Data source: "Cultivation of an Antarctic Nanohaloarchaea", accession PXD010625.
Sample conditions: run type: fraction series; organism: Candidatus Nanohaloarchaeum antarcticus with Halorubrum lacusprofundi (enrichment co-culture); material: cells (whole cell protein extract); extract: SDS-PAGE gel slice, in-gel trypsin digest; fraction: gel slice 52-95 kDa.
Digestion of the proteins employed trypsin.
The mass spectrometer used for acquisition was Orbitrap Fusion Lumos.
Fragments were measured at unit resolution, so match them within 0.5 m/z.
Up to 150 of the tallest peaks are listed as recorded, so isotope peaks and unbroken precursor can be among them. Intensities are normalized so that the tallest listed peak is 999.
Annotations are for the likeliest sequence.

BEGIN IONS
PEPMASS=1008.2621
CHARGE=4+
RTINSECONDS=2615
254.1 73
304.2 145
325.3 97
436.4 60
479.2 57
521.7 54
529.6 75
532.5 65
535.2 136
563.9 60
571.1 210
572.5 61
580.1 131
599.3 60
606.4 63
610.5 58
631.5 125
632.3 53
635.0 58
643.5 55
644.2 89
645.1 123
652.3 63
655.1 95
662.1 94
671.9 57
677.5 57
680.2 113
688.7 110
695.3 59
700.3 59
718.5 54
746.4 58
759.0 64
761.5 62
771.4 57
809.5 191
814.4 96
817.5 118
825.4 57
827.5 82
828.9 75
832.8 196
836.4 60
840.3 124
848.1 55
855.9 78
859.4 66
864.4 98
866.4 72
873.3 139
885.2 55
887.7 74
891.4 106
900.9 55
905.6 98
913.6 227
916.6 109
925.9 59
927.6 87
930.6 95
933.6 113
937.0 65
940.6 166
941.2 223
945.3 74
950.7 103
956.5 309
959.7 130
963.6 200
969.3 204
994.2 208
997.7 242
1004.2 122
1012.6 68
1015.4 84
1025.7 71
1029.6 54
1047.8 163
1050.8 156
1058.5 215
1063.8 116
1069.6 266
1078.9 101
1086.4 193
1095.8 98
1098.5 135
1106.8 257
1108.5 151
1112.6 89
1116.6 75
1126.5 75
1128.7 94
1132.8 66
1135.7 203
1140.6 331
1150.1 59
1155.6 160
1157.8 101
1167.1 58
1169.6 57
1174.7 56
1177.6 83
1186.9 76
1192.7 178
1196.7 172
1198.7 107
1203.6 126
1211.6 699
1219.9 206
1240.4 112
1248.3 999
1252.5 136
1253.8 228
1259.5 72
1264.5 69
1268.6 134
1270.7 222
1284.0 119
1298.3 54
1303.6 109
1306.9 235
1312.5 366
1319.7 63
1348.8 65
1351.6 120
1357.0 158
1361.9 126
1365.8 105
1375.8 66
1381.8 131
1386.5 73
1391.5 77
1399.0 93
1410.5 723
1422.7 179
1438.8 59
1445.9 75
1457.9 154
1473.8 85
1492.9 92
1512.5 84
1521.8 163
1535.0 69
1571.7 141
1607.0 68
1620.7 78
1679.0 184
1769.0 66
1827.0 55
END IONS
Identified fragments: 304.2 = y2 | 532.5 = y4 | 571.1 = b10^2+ | 606.4 = b11^2+ | 631.5 = y5 | 632.3 = y5 iso1 | 655.1 = b12^2+ | 746.4 = y6 | 809.5 = b7 | 817.5 = y7 | 832.8 = y24^3+ | 913.6 = y17^2+ | 916.6 = y8 | 956.5 = b8 | 1004.2 = precursor-H2O^4+ | 1058.5 = y10 | 1069.6 = b9 | 1106.8 = y21^2+ | 1140.6 = b10 | 1211.6 = b11 | 1248.3 = y24^2+ | 1284.0 = y25^2+ | 1312.5 = y26^2+ | 1351.6 = y12 | 1361.9 = y27^2+ | 1410.5 = y28^2+ | 1422.7 = y13 | 1445.9 = y29^2+ | 1679.0 = y16
Peptide: EATHIQEFLAAPVGAPSVSEAVFANAAVH[Carbamidomethyl]AAVADVLDER
Match probability: 85%
Not ruled out: other (prob. 15%)
Chemical formula: C178H277N49O58 | Calculated monoisotopic mass: 4029.0232 Da | Precursor mass error: -1.0 ppm | Intensity explained: 36% | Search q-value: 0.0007 | Residues whose order the peaks leave open: E1-E7, P16-V18, S19-V22, A24-A26, V28-H29, L36-D37, E38-R39